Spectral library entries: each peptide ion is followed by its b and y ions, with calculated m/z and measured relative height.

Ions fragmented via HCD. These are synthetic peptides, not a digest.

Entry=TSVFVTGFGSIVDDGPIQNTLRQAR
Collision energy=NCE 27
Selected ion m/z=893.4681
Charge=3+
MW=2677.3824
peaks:
(175.1190 2) = y1
(189.0870 6) = b2
(288.1554 14) = b3
(435.2238 14) = b4
(534.2922 7) = b5
(627.3573 31) = y11++
(635.3399 3) = b6
(684.8707 13) = y12++
(742.3842 7) = y13++
(791.9185 12) = y14++
(848.4604 7) = y15++
(891.9765 11) = y16++
(920.4872 42) = y17++
(994.0214 16) = y18++
(1022.5322 59) = y19++
(1073.0560 100) = y20++
(1122.5902 31) = y21++
(1196.1244 29) = y22++
(1245.6586 3) = y23++
(1253.7073 4) = y11

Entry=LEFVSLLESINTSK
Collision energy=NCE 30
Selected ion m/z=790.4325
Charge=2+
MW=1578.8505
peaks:
(147.1128 49) = y1
(234.1448 11) = y2
(243.1339 100) = b2
(335.1925 9) = y3
(390.2024 65) = b3
(449.2354 25) = y4
(546.3008 11) = y10++
(649.3515 39) = y6
(733.8905 13) = y13++
(778.3941 47) = y7
(891.4782 71) = y8
(1004.5623 34) = y9
(1091.5942 80) = y10
(1190.6627 23) = y11
(1337.7311 22) = y12

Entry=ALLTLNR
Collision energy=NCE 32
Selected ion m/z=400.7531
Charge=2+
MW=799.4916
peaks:
(175.1190 17) = y1
(185.1284 32) = b2
(252.1505 1) = y4++
(289.1619 6) = y2
(298.2125 2) = b3
(402.2459 25) = y3
(503.2936 77) = y4
(616.3777 100) = y5
(729.4617 3) = y6

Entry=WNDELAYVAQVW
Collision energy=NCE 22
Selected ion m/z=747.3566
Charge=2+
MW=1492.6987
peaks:
(205.0972 100) = y1
(301.1295 7) = b2
(304.1656 80) = y2
(416.1565 7) = b3
(432.2242 17) = y3
(503.2613 55) = y4
(545.1990 13) = b4
(602.3297 46) = y5
(658.2831 21) = b5
(729.3203 49) = b6
(765.3930 42) = y6
(836.4301 10) = y7
(892.3835 52) = b7
(991.4520 78) = b8
(1062.4891 21) = b9
(1190.5476 84) = b10
(1289.6161 58) = b11

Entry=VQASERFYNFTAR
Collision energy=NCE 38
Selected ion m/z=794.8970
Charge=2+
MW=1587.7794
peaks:
(175.1190 100) = y1
(228.1343 77) = b2
(246.1561 15) = y2
(299.1714 19) = b3
(347.2037 11) = y3
(386.2034 2) = b4
(494.2722 13) = y4
(537.7776 35) = y8++
(548.2645 3) = b9++
(602.2989 6) = y9++
(608.3151 20) = y5
(671.3471 16) = b6
(681.3335 13) = y11++
(745.3628 8) = y12++
(771.3784 34) = y6
(818.4155 7) = b7
(918.4468 50) = y7
(981.4789 9) = b8
(1095.5217 29) = b9
(1242.5902 7) = b10
(1343.6378 8) = b11
(1414.6750 7) = b12